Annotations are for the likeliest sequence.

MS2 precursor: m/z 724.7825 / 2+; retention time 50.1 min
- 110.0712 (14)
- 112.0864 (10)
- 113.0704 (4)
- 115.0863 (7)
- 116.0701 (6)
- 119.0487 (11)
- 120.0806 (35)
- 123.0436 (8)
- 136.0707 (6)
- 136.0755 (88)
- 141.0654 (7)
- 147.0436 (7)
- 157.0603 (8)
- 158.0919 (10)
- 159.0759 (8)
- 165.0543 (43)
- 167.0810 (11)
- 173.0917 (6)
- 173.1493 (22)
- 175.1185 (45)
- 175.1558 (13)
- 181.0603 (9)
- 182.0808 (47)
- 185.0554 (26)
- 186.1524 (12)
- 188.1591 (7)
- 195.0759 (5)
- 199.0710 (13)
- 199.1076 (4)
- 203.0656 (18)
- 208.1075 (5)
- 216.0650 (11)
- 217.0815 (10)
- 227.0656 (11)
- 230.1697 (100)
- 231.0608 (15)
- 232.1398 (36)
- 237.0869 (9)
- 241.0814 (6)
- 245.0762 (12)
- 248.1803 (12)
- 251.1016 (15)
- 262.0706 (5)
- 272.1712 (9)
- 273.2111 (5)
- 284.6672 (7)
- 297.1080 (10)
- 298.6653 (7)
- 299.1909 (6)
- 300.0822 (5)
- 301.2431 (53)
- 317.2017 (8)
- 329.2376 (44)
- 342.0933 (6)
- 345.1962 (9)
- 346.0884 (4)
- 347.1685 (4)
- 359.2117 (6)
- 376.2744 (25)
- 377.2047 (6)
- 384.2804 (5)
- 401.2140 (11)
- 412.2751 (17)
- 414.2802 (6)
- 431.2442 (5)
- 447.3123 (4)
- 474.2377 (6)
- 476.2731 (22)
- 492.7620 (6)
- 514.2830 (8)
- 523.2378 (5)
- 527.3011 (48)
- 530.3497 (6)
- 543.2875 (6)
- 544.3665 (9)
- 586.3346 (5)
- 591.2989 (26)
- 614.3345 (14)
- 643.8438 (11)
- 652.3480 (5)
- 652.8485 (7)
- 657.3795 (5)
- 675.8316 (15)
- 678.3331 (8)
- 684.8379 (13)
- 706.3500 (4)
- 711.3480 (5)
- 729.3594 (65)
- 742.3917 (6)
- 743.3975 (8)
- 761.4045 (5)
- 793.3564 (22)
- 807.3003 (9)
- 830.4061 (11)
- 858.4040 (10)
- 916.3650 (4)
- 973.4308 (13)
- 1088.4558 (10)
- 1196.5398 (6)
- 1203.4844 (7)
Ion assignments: 182.08 (y(1) +Y); 297.11 (y(2) +D); 329.24 (b(1) +(+229.16)-V); 476.27 (b(2) +M(+15.99)); 591.30 (b(3) +D); 678.33 (b(4) +S); 793.36 (b(5) +D); 412.28 (b(2)-CH4SO); 527.30 (b(3)-CH4SO); 614.33 (b(4)-CH4SO); 729.36 (b(5)-CH4SO); 858.40 (b(6)-CH4SO); 973.43 (b(7)-CH4SO); 1088.46 (b(8)-CH4SO); 1203.48 (b(9)-CH4SO); 301.24 (a(1)); 346.09 (internal DDD); 136.08 (imm. Y); 230.17 (whole tag)
Proposed peptides:
  (+229.16)-VM(+15.99)DSDEDDDY, probability 0.99
Chemical formula: C55[13C]4H86N11[15N]O28S
Monoisotopic mass: 1447.5500 Da
Precursor error: +0.3 ppm
Share of listed intensity explained: 43%
Cleavages seen: 7 of 9
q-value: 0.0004
From protein: Programmed cell death protein 5 (PDCD5, O14737)
Protein's organism: Homo sapiens
Residues whose order the peaks leave open: E6-D8

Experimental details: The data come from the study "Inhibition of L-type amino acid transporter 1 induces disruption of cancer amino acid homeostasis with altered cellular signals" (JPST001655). The sample material stems from Homo sapiens. Digested with trypsin. The spectra were recorded on Q Exactive.